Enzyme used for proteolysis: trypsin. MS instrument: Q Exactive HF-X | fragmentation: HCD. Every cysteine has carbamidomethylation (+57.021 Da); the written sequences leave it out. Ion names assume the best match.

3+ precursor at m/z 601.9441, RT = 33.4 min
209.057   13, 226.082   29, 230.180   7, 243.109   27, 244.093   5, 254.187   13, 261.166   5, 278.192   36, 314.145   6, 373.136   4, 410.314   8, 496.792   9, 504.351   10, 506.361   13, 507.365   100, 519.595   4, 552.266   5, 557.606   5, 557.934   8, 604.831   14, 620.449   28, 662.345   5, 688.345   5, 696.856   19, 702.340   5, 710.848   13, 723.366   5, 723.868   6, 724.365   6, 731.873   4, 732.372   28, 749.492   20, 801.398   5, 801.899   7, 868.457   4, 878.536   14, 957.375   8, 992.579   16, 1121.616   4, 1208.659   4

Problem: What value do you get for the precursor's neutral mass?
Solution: Neutral mass: 1802.810 Da; formula: (m/z − 1.00728) × 3.

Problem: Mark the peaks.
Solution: 226.082 is b2-NH3+, 230.180 is internal-PK[+4.0251], 243.109 is b2+, 244.093 is internal-EN, 254.187 is y4++, 261.166 is y2-NH3+, 278.192 is y2+, 314.145 is b3+, 373.136 is internal-ENE, 410.314 is y3+, 496.792 is y8++, 507.365 is y4+, 604.831 is y10++, 620.449 is y5+, 662.345 is y11++, 696.856 is y12-H3PO4++, 732.372 is y13-H3PO4++, 749.492 is y6+, 878.536 is y7+, 992.579 is y8+, 1121.616 is y9+, 1208.659 is y10+

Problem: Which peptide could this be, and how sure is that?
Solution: NQAS[+79.9663]DSENEELPK[+4.0251]PR[+6.0201], 99%

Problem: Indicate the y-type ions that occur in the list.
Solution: y2, y3, y4, y5, y6, y7, y8, y9, y10 and y11.

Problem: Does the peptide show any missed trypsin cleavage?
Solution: No.

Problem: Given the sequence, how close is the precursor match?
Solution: m/z (calc) = 601.9433; error = +1.3 ppm.

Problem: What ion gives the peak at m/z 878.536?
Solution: m/z 878.536 is due to y7+, that is, the last 7 residues (EELPKPR), charge 1+.